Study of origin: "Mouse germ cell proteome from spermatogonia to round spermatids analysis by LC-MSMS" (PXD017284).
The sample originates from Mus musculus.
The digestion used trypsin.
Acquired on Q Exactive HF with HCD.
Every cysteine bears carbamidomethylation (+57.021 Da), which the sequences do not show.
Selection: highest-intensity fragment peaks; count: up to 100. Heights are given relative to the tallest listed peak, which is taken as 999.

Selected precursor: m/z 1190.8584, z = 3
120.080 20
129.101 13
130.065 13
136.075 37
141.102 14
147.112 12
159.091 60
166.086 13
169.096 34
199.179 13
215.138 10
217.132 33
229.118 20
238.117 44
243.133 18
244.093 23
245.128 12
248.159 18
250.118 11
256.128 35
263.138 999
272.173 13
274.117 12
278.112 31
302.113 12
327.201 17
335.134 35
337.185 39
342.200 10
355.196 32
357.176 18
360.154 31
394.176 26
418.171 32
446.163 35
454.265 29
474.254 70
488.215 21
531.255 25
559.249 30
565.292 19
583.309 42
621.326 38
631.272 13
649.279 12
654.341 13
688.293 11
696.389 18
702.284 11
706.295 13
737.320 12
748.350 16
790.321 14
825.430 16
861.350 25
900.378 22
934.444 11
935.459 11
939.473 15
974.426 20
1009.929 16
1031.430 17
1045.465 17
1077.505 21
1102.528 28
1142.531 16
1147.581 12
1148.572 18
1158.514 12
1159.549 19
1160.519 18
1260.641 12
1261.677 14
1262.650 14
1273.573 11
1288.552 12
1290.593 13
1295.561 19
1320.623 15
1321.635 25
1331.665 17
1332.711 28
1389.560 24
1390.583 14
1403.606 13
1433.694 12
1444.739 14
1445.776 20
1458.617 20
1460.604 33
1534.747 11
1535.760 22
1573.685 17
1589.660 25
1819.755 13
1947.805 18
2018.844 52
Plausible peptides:
1. GSDWLGDQDAIHYMTEQAPASVVELENYGMPF (90%)
Modified residues: none
Elemental formula: C158H228N38O53S2
Theoretical neutral mass: 3569.5755 Da
Error: -6.2 ppm
Intensity explained: 64%
Species: Mus musculus
Precursor neutral mass: 3569.553 Da
Residues whose order the peaks leave open: G1-W4, G6-I11, T15-E16, P19-G29
Peak identities: y2 at 263.138, immonium W at 159.091, b18 at 2018.844, internal-PAS-H2O at 238.117, internal-PASVVE at 583.309, immonium Y at 136.075, b4 at 446.163, internal-PAS at 256.128, internal-NYG at 335.134, internal-AP at 169.096, internal-PASV at 355.196, a4 at 418.171, internal-NY at 278.112, b5 at 559.249, internal-PASVV at 454.265, y3 at 394.176, a5 at 531.255, b14 at 1589.660, internal-DQ at 244.093, immonium F at 120.080, b13 at 1458.617, internal-VE at 229.118, b12 at 1295.561, internal-LEN at 357.176, internal-EL at 243.133, b17 at 1947.805, b18 2+ at 1009.929, internal-AP-CO at 141.102, y1 at 166.086, y23-NH3 2+ at 1290.593, b16 at 1819.755, internal-DW at 302.113, b11 at 1158.514, internal-DW-CO at 274.117, y2-H2O at 245.128, internal-NY-CO at 250.118, internal-EL-CO at 215.138, internal-VEL at 342.200